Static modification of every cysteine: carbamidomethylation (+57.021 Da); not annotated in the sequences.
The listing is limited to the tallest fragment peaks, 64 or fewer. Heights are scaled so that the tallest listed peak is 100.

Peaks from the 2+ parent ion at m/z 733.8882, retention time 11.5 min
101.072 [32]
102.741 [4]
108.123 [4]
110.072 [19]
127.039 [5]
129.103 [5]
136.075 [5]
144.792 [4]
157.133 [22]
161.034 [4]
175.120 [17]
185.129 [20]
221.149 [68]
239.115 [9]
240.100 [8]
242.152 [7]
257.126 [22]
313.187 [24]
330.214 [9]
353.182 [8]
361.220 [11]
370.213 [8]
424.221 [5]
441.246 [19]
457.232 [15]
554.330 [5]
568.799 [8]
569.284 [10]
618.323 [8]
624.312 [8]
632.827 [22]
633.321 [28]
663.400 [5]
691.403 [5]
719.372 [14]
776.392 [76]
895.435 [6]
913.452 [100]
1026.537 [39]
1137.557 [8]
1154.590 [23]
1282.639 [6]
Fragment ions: 175.120 (y1 +R), 361.220 (y3 +SV), 618.323 (y5 +QE), 719.372 (y6 +T), 776.392 (y7 +G), 913.452 (y8 +H), 457.232 (y8++), 1026.537 (y9 +L), 1154.590 (y10 +Q), 1282.639 (y11 +Q), 185.129 (b2 +AL), 313.187 (b3 +Q), 441.246 (b4 +Q), 554.330 (b5 +L), 895.435 (y8-H2O), 1137.557 (y10-NH3), 568.799 (y10-H2O++), 569.284 (y10-NH3++), 632.827 (y11-H2O++), 633.321 (y11-NH3++), 424.221 (b4-NH3), 157.133 (a2), 242.152 (int. LQ), 257.126 (int. QQ), 101.072 (immonium Q), 110.072 (immonium H)
Candidate peptides:
* ALQQLHGTQESVR	0.99
Molecular formula: C61H103N21O21 | Intensity explained: 78% | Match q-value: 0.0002 | Protein match: Alveolin domain containing intermediate filament IMC1 (BN1205_024030, A0A0F7V263) | Residues: 55-67 | Species: Toxoplasma gondii | Neutral mass: 1465.762 Da | Stretches of unproven order: A1-L2, Q9-E10, S11-V12

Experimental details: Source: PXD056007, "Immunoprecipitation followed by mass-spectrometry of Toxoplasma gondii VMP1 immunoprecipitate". Taxonomy: Toxoplasma gondii RH. Recorded for this sample: strain: RH TIR1; material: tachyzoites grown in human foreskin fibroblasts; genotype: VMP1 auxin-inducible degron, HA-tagged; treatment: no auxin (IAA); time: 48 h post-infection; extract: anti-HA immunoprecipitate. For digestion, trypsin was used. Acquisition details: instrument Q Exactive HF, fragmentation HCD.